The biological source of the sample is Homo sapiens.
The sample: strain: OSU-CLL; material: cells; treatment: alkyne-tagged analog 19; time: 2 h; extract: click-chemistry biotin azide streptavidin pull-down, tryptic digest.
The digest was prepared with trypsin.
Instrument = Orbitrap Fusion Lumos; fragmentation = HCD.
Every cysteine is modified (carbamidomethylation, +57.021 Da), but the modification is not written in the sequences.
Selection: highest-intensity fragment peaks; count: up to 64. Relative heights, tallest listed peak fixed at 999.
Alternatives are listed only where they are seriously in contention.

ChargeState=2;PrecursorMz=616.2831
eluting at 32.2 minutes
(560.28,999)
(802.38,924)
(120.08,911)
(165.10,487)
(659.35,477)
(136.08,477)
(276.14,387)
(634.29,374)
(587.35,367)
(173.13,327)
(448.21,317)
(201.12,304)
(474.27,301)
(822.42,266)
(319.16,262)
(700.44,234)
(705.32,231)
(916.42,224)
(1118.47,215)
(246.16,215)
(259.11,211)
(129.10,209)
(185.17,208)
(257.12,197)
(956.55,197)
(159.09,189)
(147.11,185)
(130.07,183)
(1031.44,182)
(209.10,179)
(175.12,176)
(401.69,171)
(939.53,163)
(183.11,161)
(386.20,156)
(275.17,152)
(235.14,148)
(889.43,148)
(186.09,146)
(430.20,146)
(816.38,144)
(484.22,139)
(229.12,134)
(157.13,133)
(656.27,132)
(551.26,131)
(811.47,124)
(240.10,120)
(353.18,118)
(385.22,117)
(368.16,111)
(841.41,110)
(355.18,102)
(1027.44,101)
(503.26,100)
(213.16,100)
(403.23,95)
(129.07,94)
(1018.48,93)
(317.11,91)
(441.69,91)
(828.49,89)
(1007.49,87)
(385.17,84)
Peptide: LSDNPAWEGDK - very strong
Modified residues: none | Monoisotopic mass: 1230.5517 Da | Precursor mass error: -0.0 ppm | Explained intensity: 34% | Bond coverage: 9 of 10 | Protein: Replication termination factor 2 (RTF2, Q9BY42) | Residues: 93-103 | Neutral mass: 1230.552 Da
Fragment matches:
(560.28,999) ?
(802.38,924) y7
(120.08,911) ?
(165.10,487) ?
(659.35,477) ?
(136.08,477) ?
(276.14,387) ?
(634.29,374) y5
(587.35,367) ?
(173.13,327) a2
(448.21,317) y4
(201.12,304) b2
(474.27,301) ?
(822.42,266) ?
(319.16,262) y3
(700.44,234) ?
(705.32,231) y6
(916.42,224) y8
(1118.47,215) y10
(246.16,215) ?
(259.11,211) ?
(129.10,209) y1-18
(185.17,208) ?
(257.12,197) ?
(956.55,197) ?
(159.09,189) imm W
(147.11,185) y1
(130.07,183) ?
(1031.44,182) y9
(209.10,179) ?
(175.12,176) ?
(401.69,171) y7^2
(939.53,163) ?
(183.11,161) b2-18
(386.20,156) ?
(275.17,152) ?
(235.14,148) ?
(889.43,148) ?
(186.09,146) ?
(430.20,146) b4
(816.38,144) ?
(484.22,139) PAWE internal
(229.12,134) ?
(157.13,133) ?
(656.27,132) PAWEGD internal
(551.26,131) ?
(811.47,124) ?
(240.10,120) ?
(353.18,118) ?
(385.22,117) ?
(368.16,111) ?
(841.41,110) ?
(355.18,102) PAW internal
(1027.44,101) ?
(503.26,100) ?
(213.16,100) ?
(403.23,95) ?
(129.07,94) ?
(1018.48,93) ?
(317.11,91) SDN internal
(441.69,91) ?
(828.49,89) ?
(1007.49,87) ?
(385.17,84) ?